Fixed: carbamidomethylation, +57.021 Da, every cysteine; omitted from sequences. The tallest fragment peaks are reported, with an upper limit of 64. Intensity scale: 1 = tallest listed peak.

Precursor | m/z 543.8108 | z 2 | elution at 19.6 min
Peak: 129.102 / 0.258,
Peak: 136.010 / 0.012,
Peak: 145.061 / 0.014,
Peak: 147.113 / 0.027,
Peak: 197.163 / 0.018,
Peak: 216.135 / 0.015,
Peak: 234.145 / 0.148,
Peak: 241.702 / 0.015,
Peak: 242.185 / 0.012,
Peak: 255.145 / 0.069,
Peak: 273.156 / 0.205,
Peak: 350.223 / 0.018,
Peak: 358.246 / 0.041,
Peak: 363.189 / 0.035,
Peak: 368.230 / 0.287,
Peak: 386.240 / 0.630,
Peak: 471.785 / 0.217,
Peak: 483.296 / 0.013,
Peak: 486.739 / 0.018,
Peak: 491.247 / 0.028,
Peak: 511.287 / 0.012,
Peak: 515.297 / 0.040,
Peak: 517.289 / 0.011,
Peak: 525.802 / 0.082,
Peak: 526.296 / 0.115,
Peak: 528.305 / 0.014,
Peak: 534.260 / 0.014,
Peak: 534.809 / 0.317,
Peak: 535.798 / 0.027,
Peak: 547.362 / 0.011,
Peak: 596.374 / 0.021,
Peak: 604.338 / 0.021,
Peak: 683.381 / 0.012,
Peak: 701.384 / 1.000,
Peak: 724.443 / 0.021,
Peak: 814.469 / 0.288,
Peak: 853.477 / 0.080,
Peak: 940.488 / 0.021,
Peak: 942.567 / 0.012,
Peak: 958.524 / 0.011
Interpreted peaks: y1-H2O at 129.102, b2 at 145.061, y1 at 147.113, y2-H2O at 216.135, y2 at 234.145, KL internal at 242.185, b3-H2O at 255.145, b3 at 273.156, a4 at 358.246, y3 at 363.189, b4-H2O at 368.230, b4 at 386.240, y8^2+ at 471.785, b5 at 483.296, y4 at 491.247, y9^2+ at 515.297, p-H2O^2+ at 534.809, b6 at 596.374, y5 at 604.338, y6-H2O at 683.381, y6 at 701.384, b7 at 724.443, y7 at 814.469, b8 at 853.477, y8 at 942.567
Suggested sequence: GSKLPLQESK
Probability: 99%
PTMs: none
Molecular formula: C47H83N13O16
Explained intensity: 91%
Cleavages seen: 9 of 9

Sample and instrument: Sample details: run type: standard. Fragmentation used: HCD. Source: synthetic peptides.